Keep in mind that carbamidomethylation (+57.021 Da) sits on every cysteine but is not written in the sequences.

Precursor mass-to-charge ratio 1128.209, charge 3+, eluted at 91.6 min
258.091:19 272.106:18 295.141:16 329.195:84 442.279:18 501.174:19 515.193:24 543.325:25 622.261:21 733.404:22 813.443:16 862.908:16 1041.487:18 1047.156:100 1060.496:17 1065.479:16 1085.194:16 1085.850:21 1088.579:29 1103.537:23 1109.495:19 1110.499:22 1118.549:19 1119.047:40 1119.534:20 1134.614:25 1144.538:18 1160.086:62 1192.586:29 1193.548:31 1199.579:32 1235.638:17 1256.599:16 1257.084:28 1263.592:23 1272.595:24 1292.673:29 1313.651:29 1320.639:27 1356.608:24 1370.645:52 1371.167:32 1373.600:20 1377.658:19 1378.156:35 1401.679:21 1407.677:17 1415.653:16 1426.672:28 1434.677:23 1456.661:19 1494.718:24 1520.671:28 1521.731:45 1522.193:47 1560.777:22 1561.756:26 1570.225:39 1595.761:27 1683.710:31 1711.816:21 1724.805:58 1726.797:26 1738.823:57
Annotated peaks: [(622.26, "y5"), (862.91, "y16^2+"), (1060.50, "y19-17^2+"), (1065.48, "y9"), (1118.55, "y20^2+"), (1119.05, "y20^2+ isotope"), (1193.55, "y11"), (1256.60, "y22^2+"), (1356.61, "y12"), (1370.65, "y24^2+"), (1434.68, "y25^2+"), (1521.73, "b13"), (1724.81, "y16"), (1738.82, "b15-17")]
Sequence: AGLP(+15.99)CQDLEFVQFHPTGIYGAGCLITEGCR (35%)
Neutral mass: 3381.605 Da

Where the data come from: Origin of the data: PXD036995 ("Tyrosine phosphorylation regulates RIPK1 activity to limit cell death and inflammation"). Derived from Homo sapiens. Cleavage enzyme: trypsin. Fragmentation: HCD; instrument: Orbitrap Fusion.